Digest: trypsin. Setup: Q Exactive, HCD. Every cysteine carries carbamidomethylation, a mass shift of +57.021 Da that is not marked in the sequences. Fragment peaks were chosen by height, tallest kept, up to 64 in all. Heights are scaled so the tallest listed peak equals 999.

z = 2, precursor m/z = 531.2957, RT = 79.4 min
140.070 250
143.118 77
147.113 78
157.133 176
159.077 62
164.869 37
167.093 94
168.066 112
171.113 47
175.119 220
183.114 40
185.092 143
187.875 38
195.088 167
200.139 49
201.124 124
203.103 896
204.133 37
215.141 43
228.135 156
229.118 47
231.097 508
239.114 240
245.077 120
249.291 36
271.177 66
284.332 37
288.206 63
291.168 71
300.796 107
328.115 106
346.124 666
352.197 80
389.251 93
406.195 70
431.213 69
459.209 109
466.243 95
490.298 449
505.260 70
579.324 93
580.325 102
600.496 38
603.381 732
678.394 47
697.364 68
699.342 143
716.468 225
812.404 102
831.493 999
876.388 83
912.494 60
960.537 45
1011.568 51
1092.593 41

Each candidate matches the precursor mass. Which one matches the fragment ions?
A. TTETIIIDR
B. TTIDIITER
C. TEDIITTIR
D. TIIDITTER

Option: C; peptide: TEDIITTIR. Ion matches (b and y): 3 for A, 4 for B, 11 for C and 3 for D.

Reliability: 99%
Peaks accounted for: 175.119 -> y1+ | 201.124 -> internal DI-CO | 203.103 -> a2+ | 215.141 -> internal IT | 229.118 -> internal DI | 231.097 -> b2+ | 245.077 -> internal ED | 271.177 -> y2-NH3+ | 288.206 -> y2+ | 328.115 -> b3-H2O+ | 346.124 -> b3+ | 389.251 -> y3+ | 431.213 -> a4+ | 459.209 -> b4+ | 490.298 -> y4+ | 603.381 -> y5+ | 716.468 -> y6+ | 831.493 -> y7+ | 960.537 -> y8+